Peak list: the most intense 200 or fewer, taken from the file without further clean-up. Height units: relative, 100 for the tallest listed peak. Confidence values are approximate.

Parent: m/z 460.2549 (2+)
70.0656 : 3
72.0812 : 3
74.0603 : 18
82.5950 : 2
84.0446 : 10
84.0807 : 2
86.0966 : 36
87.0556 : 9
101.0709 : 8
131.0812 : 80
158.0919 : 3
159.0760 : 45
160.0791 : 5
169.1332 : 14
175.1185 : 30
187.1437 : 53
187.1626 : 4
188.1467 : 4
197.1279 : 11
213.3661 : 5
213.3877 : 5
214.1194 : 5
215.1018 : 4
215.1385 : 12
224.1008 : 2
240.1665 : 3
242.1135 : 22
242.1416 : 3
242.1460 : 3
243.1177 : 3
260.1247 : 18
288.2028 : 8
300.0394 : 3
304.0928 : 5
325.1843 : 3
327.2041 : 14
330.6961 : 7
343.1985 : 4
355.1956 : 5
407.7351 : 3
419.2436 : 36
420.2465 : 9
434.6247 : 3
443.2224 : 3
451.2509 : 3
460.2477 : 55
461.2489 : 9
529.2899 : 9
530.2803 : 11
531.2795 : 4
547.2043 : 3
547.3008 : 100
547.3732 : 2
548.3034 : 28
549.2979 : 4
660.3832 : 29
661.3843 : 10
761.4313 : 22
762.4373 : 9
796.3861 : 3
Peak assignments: y1 +R 175.12 | y2 +I 288.20 | y3 +M 419.24 | y4 +Q 547.30 | y5 +I 660.38 | y5^2 330.70 | y6 +T 761.43 | b2 +SA 159.08 | b3 +T 260.12 | y1-NH3 158.09 | y4-H2O 529.29 | y7-H2O^2 407.74 | b3-H2O 242.11 | b4-H2O 355.20 | a2 131.08 | precursor-H2O^2 451.25 | int TI-CO 187.14 | int TI-H2O 197.13 | int TI 215.14 | int TIQ-H2O 325.18 | int TIQ 343.20 | immonium T 74.06 | immonium Q-NH3 84.04 | immonium L/I 86.10 | immonium Q 101.07 | b2 iso1 160.08 | int TI-CO iso1 188.15 | b3-H2O iso1 243.12 | y3 iso1 420.25 | y4 iso1 548.30 | y5 iso1 661.38 | y6 iso1 762.44
Candidates:
1) SATIQMIR	confident
PTMs: none; Formula: C38H70N12O12S; Precursor mass error: -0.5 ppm; Intensity explained: 78%; Bond coverage: 6 of 7; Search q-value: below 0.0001; Stretches of unproven order: S1-A2

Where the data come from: This sample is of Maribacter sp. MAR_2009_72 origin. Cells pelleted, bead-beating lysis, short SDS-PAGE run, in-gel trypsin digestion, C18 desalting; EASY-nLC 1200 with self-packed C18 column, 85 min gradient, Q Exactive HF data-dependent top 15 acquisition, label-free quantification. Protease for the digest: trypsin. Tandem mass spectra were obtained on Q Exactive HF by means of HCD fragmentation.